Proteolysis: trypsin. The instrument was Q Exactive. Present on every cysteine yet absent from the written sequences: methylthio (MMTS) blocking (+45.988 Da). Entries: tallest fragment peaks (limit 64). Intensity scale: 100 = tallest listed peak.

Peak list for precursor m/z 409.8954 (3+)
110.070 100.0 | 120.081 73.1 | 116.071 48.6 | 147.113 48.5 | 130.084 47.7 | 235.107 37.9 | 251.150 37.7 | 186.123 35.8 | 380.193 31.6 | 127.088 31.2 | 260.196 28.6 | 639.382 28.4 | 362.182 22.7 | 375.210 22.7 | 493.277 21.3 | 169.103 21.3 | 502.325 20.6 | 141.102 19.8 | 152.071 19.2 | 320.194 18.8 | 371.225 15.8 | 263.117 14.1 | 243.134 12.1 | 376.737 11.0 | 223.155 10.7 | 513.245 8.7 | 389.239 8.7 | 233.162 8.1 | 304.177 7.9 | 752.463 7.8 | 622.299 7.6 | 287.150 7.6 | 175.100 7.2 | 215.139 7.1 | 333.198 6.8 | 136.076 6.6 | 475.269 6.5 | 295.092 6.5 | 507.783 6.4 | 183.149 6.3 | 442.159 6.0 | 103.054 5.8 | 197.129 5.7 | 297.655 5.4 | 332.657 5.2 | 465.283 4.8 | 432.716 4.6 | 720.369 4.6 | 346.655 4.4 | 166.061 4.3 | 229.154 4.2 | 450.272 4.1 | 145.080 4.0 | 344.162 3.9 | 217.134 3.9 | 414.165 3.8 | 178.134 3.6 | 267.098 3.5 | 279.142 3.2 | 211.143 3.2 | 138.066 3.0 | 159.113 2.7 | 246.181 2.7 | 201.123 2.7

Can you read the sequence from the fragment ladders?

Neutral mass 1226.664 Da (precursor m/z 409.8954, 3+).

Reading from the C-terminal end, the y series starts at water plus a proton (19.018):
y1 147.113: +128.095 = K
y2 260.196: +113.083 = L/I
y3 389.239: +129.043 = E
y4 502.325: +113.086 = L/I
y5 639.382: +137.057 = H
y6 752.463: +113.081 = L/I
Going from the last y ion to the whole peptide (MH+): 475.21 = an unread stretch

Putting the steps together: <475.21>LHLELK. This is not a full sequence. Read L as L or I.

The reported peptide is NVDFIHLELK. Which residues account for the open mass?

Gap 475.21 -> NVDF (475.207)
Whole peptide: calculated 1226.666 Da, measured 1226.664.

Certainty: high, 99%
Peak labels: 110.070 (immonium H); 120.081 (immonium F); 147.113 (y1); 130.084 (y1-NH3); 251.150 (internal IH); 186.123 (a2); 380.193 (internal HLE); 260.196 (y2); 639.382 (y5); 362.182 (internal HLE-H2O); 493.277 (internal IHLE); 502.325 (y4); 320.194 (y5++); 371.225 (y3-H2O); 243.134 (internal LE); 376.737 (y6++); 223.155 (internal IH-CO); 513.245 (internal DFIH); 389.239 (y3); 752.463 (y6); 215.139 (internal LE-CO); 507.783 (y8++); 450.272 (y7++)